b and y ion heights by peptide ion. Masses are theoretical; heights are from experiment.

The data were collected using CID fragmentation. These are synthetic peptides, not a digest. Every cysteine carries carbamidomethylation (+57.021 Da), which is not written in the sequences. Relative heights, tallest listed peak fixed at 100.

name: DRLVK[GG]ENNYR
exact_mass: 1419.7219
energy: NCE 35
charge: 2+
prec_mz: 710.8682
data:
- [1246.617, 3.00, "b9"]
- [1149.601, 4.00, "y8"]
- [1083.554, 2.00, "b8"]
- [1036.517, 3.00, "y7"]
- [969.511, 2.00, "b7"]
- [937.449, 5.00, "y6"]
- [855.468, 6.00, "b6"]
- [726.426, 1.00, "b5"]
- [695.311, 5.00, "y5"]
- [653.355, 100.00, "y9++"]
- [623.812, 2.00, "b9++"]
- [566.268, 10.00, "y4"]
- [485.259, 1.00, "b7++"]
- [484.288, 3.00, "b4"]
- [469.228, 1.00, "y6++"]
- [452.225, 1.00, "y3"]
- [338.182, 1.00, "y2"]
- [272.135, 1.00, "b2"]

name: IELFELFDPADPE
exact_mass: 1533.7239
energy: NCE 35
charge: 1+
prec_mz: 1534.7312
data:
- [1387.678, 10.00, "b12"]
- [1292.604, 3.00, "y11"]
- [1290.625, 100.00, "b11"]
- [1179.520, 2.00, "y10"]
- [1175.598, 16.00, "b10"]
- [1104.561, 2.00, "b9"]
- [1032.452, 4.00, "y9"]
- [1007.508, 75.00, "b8"]
- [892.482, 30.00, "b7"]
- [790.325, 2.00, "y7"]
- [745.413, 18.01, "b6"]
- [643.257, 5.00, "y6"]
- [632.329, 8.00, "b5"]
- [528.230, 7.00, "y5"]
- [503.286, 2.00, "b4"]

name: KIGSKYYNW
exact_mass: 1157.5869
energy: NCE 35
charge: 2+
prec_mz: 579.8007
data:
- [1030.499, 75.00, "y8"]
- [954.504, 22.22, "b8"]
- [917.415, 100.00, "y7"]
- [860.394, 4.17, "y6"]
- [840.461, 25.00, "b7"]
- [773.362, 4.17, "y5"]
- [677.398, 8.33, "b6"]
- [645.267, 5.55, "y4"]
- [515.753, 6.95, "y8++"]
- [514.335, 13.89, "b5"]
- [482.203, 4.17, "y3"]
- [477.756, 22.22, "b8++"]
- [420.734, 1.39, "b7++"]
- [387.184, 1.39, "y5++"]
- [386.240, 4.17, "b4"]
- [319.140, 13.89, "y2"]
- [299.208, 6.95, "b3"]
- [242.186, 11.11, "b2"]
- [205.097, 9.72, "y1"]

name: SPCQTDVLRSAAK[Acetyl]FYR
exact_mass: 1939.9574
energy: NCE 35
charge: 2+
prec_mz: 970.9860
data:
- [1766.853, 13.00, "b15"]
- [1603.790, 5.00, "b14"]
- [1456.721, 13.00, "b13"]
- [1367.743, 2.00, "y11"]
- [1286.616, 10.00, "b12"]
- [1252.716, 28.00, "y10"]
- [1215.579, 5.00, "b11"]
- [1153.648, 5.00, "y9"]
- [1144.542, 3.00, "b10"]
- [1057.510, 8.00, "b9"]
- [1040.564, 3.00, "y8"]
- [927.470, 10.00, "y15++"]
- [901.408, 6.00, "b8"]
- [884.462, 42.99, "y7"]
- [883.930, 5.00, "b15++"]
- [878.944, 58.01, "y14++"]
- [802.398, 2.00, "b14++"]
- [798.928, 13.00, "y13++"]
- [797.430, 13.00, "y6"]
- [788.324, 3.00, "b7"]
- [734.899, 4.00, "y12++"]
- [728.864, 2.00, "b13++"]
- [726.393, 12.00, "y5"]
- [689.256, 12.00, "b6"]
- [684.375, 6.00, "y11++"]
- [655.356, 8.00, "y4"]
- [643.812, 2.00, "b12++"]
- [626.862, 100.00, "y10++"]
- [608.293, 1.00, "b11++"]
- [577.327, 2.00, "y9++"]
- [574.229, 4.00, "b5"]
- [529.258, 3.00, "b9++"]
- [520.785, 3.00, "y8++"]
- [485.251, 6.00, "y3"]
- [473.181, 3.00, "b4"]
- [345.123, 5.00, "b3"]
- [338.182, 2.00, "y2"]

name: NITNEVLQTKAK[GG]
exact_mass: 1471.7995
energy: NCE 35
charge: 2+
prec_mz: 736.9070
data:
- [1245.680, 35.01, "y10"]
- [1212.658, 48.00, "b11"]
- [1144.632, 21.00, "y9"]
- [1141.621, 15.00, "b10"]
- [1030.589, 21.00, "y8"]
- [1013.526, 25.00, "b9"]
- [912.479, 31.01, "b8"]
- [901.547, 46.00, "y7"]
- [802.478, 100.00, "y6"]
- [784.420, 31.01, "b7"]
- [689.394, 56.98, "y5"]
- [679.886, 70.02, "y11++"]
- [671.336, 64.99, "b6"]
- [623.344, 75.98, "y10++"]
- [606.833, 2.00, "b11++"]
- [572.820, 8.00, "y9++"]
- [572.267, 26.00, "b5"]
- [571.314, 4.00, "b10++"]
- [561.336, 87.99, "y4"]
- [515.798, 4.00, "y8++"]
- [460.288, 54.98, "y3"]
- [451.277, 2.00, "y7++"]
- [443.225, 4.00, "b4"]
- [401.743, 1.00, "y6++"]
- [332.193, 32.01, "y2"]
- [329.182, 5.00, "b3"]
- [261.156, 35.01, "y1"]
- [228.134, 9.00, "b2"]

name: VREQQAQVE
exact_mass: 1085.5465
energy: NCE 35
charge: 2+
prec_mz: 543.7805
data:
- [939.501, 17.00, "b8"]
- [840.432, 52.98, "b7"]
- [831.384, 3.00, "y7"]
- [712.374, 15.00, "b6"]
- [702.342, 2.00, "y6"]
- [641.337, 16.00, "b5"]
- [574.283, 1.00, "y5"]
- [513.278, 16.00, "b4"]
- [494.246, 10.00, "y8++"]
- [470.254, 100.00, "b8++"]
- [446.225, 11.00, "y4"]
- [420.720, 29.00, "b7++"]
- [385.219, 3.00, "b3"]
- [375.187, 6.00, "y3"]
- [356.690, 3.00, "b6++"]
- [256.177, 2.00, "b2"]
- [247.129, 22.00, "y2"]

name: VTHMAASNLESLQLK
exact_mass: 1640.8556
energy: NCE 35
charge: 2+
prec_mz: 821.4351
data:
- [1495.757, 4.00, "b14"]
- [1441.747, 2.00, "y13"]
- [1382.673, 9.00, "b13"]
- [1304.688, 31.01, "y12"]
- [1254.615, 8.00, "b12"]
- [1173.647, 68.02, "y11"]
- [1141.531, 5.00, "b11"]
- [1102.610, 50.98, "y10"]
- [1054.499, 17.00, "b10"]
- [1031.573, 47.00, "y9"]
- [944.541, 16.00, "y8"]
- [925.456, 12.00, "b9"]
- [830.498, 7.00, "y7"]
- [812.372, 23.00, "b8"]
- [771.901, 14.00, "y14++"]
- [748.382, 3.00, "b14++"]
- [721.377, 100.00, "y13++"]
- [717.414, 14.00, "y6"]
- [698.329, 10.00, "b7"]
- [691.840, 2.00, "b13++"]
- [652.848, 1.00, "y12++"]
- [611.297, 18.01, "b6"]
- [588.372, 20.00, "y5"]
- [571.269, 1.00, "b11++"]
- [540.260, 16.00, "b5"]
- [501.340, 4.00, "y4"]
- [469.223, 11.00, "b4"]
- [388.255, 6.00, "y3"]
- [338.182, 12.00, "b3"]
- [260.197, 3.00, "y2"]

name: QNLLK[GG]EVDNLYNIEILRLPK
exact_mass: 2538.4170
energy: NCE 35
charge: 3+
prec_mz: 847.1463
data:
- [1281.680, 1.00, "b10"]
- [1258.752, 2.00, "y10"]
- [1206.187, 4.00, "y19++"]
- [1197.163, 5.00, "b19++"]
- [1148.637, 11.00, "b18++"]
- [1095.688, 5.00, "y9"]
- [1092.623, 18.01, "y17++"]
- [1092.095, 4.00, "b17++"]
- [1054.553, 3.00, "b8"]
- [1036.081, 54.98, "y16++"]
- [1014.044, 2.00, "b16++"]
- [981.646, 6.00, "y8"]
- [957.502, 4.00, "b15++"]
- [939.526, 4.00, "b7"]
- [915.012, 100.00, "y15++"]
- [900.960, 3.00, "b14++"]
- [868.561, 10.00, "y7"]
- [850.491, 2.00, "y14++"]
- [836.439, 6.00, "b13++"]
- [800.956, 31.01, "y13++"]
- [779.897, 5.00, "b12++"]
- [743.443, 36.01, "y12++"]
- [739.519, 13.00, "y6"]
- [722.875, 4.00, "b11++"]
- [711.415, 12.00, "b5"]
- [686.422, 4.00, "y11++"]
- [641.344, 2.00, "b10++"]
- [629.880, 6.00, "y10++"]
- [626.435, 8.00, "y5"]
- [584.801, 2.00, "b9++"]
- [548.348, 3.00, "y9++"]
- [527.780, 2.00, "b8++"]
- [513.351, 6.00, "y4"]
- [491.326, 2.00, "y8++"]
- [470.267, 3.00, "b7++"]
- [469.277, 3.00, "b4"]
- [434.784, 1.00, "y7++"]
- [420.732, 1.00, "b6++"]
- [370.263, 2.00, "y6++"]
- [357.250, 4.00, "y3"]
- [356.193, 5.00, "b3"]
- [244.166, 2.00, "y2"]
- [243.109, 2.00, "b2"]

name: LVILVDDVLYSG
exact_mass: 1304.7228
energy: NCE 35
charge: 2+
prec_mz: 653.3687
data:
- [1143.666, 80.66, "b10"]
- [1093.578, 8.07, "y10"]
- [980.603, 85.48, "b9"]
- [867.519, 41.94, "b8"]
- [768.450, 100.00, "b7"]
- [538.287, 90.36, "y5"]
- [439.219, 27.42, "y4"]
- [326.135, 32.27, "y3"]
- [213.160, 3.23, "b2"]

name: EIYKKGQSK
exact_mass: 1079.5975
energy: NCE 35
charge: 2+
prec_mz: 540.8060
data:
- [951.562, 37.50, "y8"]
- [934.499, 50.00, "b8"]
- [847.467, 25.00, "b7"]
- [838.478, 62.50, "y7"]
- [675.415, 37.50, "y6"]
- [547.320, 25.00, "y5"]
- [534.292, 87.50, "b4"]
- [476.285, 50.00, "y8++"]
- [467.753, 50.00, "b8++"]
- [424.237, 12.50, "b7++"]
- [419.225, 100.00, "y4"]
- [234.145, 25.00, "y2"]

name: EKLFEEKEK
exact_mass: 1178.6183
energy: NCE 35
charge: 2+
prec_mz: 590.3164
data:
- [1033.520, 20.00, "b8"]
- [922.488, 100.00, "y7"]
- [904.477, 15.00, "b7"]
- [809.404, 54.00, "y6"]
- [776.383, 6.00, "b6"]
- [662.336, 29.00, "y5"]
- [647.340, 3.00, "b5"]
- [533.293, 48.00, "y4"]
- [525.795, 48.00, "y8++"]
- [518.297, 14.00, "b4"]
- [517.264, 12.00, "b8++"]
- [461.748, 18.01, "y7++"]
- [405.206, 10.00, "y6++"]
- [404.250, 16.00, "y3"]
- [371.229, 31.01, "b3"]
- [276.155, 11.00, "y2"]
- [267.150, 6.00, "y4++"]
- [258.145, 13.00, "b2"]